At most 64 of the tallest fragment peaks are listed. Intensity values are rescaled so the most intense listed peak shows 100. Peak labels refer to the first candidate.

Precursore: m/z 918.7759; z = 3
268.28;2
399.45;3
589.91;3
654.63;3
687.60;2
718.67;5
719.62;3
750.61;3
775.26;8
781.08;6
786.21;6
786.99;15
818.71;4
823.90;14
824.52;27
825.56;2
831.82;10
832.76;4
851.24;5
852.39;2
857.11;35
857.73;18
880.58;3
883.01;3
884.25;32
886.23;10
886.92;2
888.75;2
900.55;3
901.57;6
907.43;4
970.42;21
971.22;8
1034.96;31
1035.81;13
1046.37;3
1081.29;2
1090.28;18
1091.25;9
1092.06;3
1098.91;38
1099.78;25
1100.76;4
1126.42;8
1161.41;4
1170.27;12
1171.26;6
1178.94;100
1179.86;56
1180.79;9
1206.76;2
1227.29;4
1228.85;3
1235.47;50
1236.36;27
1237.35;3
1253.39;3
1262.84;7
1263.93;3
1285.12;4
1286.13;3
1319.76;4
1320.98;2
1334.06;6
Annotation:
589.91 y10 2+
831.82 y14 2+
970.42 y16 2+ +NY
1034.96 y17 2+ +E
1098.91 y18 2+ +Q
1178.94 y19 2+ +C[+57.0215]
1235.47 y20 2+ +L
823.90 y20 3+
857.11 y21 3+ +V
886.23 y22 3+ +S
399.45 b4
1206.76 b10
1319.76 b11 +I
Best candidate: VSVLC[+57.0215]QENYLIQEGE[+14.0157]EITC[+57.0215]KDGR (unlikely, 25%); alternatively VSVLC[+57.0215]QENYLIQEGEEITC[+57.0215]KD[+14.0157]GR (unlikely, 25%); alternatively VSVLC[+57.0215]QENYLIQE[+14.0157]GEEITC[+57.0215]KDGR (unlikely, 20%); alternatively VSVLC[+57.0215]QENYLIQEGEE[+14.0157]ITC[+57.0215]KDGR (unlikely, 15%)
Localization is not certain.
Precursor neutral mass: 2753.306 Da

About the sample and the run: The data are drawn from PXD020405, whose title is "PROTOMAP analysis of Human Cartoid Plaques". Species sampled: Homo sapiens. The sample: material: carotid atherosclerotic plaque tissue; clinical group: carotid atherosclerosis; method: SDS-PAGE in-gel tryptic digest, label-free LC-MS/MS; fraction: gel band 3. The digesting enzyme was trypsin. The peptide ions were fragmented by CID. Fragment tolerance: 0.5 m/z.